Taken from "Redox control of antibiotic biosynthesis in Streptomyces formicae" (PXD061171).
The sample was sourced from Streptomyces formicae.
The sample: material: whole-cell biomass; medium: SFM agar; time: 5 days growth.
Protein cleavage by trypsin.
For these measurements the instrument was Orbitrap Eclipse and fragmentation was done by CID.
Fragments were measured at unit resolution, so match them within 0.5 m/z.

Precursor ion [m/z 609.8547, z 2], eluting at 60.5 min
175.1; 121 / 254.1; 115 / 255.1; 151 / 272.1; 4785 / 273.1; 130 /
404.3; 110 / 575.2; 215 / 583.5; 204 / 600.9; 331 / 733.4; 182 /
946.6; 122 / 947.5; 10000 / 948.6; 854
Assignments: y1 +R (175.1), y2 +P (272.1), b1 +[+304.2071]-V (404.3), b4 +SIE (733.4), b6 +VD (947.5), y2-H2O (254.1), y2-NH3 (255.1), p-H2O++ (600.9), b6 13C (948.6)
Candidate sequences:
* [+304.2071]-VSIEVDPR (almost certain)
PTMs: a TMTpro tag on the N-terminus | Formula: C47[13C]7H92N12[15N]2O17 | Mass error: +0.7 ppm | Intensity explained: 96% | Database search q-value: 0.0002 | Protein match: Transaldolase (tal, A0ABY3WP37) | Protein's organism: Streptomyces formicae